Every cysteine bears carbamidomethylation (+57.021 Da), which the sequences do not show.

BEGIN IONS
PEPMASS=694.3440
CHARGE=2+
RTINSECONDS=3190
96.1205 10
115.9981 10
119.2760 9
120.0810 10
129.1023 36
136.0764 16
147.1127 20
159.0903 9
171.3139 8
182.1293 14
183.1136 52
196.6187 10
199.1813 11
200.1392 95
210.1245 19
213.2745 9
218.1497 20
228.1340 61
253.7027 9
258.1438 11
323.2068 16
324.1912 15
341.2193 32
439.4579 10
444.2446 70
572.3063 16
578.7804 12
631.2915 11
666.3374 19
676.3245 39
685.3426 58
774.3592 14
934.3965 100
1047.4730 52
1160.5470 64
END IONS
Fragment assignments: 147.1127 = y1; 218.1497 = y2; 444.2446 = y4; 572.3063 = y5; 774.3592 = y7; 934.3965 = y8; 1047.4730 = y9; 1160.5470 = y10; 228.1340 = b2; 341.2193 = b3; 129.1023 = y1-H2O; 210.1245 = b2-H2O; 323.2068 = b3-H2O; 324.1912 = b3-NH3; 200.1392 = a2; 685.3426 = prec-H2O 2+
Leading candidate: QVLICSDQPEAK
Confidence in the match: highly likely
PTMs: only the fixed ones | Formula: C58H98N16O21S | Mass error: -5.7 ppm | Matched intensity: 71% | Backbone bonds with an ion: 8 of 11 | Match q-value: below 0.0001 | From protein: Metalloreductase STEAP3 (Steap3, Q8CI59) | Location: 164-175 | Residues the ladder does not order: Q1-V2, S6-D7, P9-E10

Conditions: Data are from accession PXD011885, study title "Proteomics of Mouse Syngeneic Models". The sample was obtained from Mus musculus. Ten commonly used mouse syngeneic tumor models were characterised by proteomics, alongside genomics and transcriptomics, to compare them with human tumors for immuno-oncology model selection. Cells grown in vitro and tumors grown in immunocompetent strain-matched mice were split into membrane-enriched and soluble fractions. These runs are membrane fractions, one per model. Sample details: strain: MC38; tumor type: colorectal cancer; extract: membrane-enriched fraction. Cleavage enzyme: trypsin. Spectra were acquired by HCD fragmentation; the instrument was Q Exactive.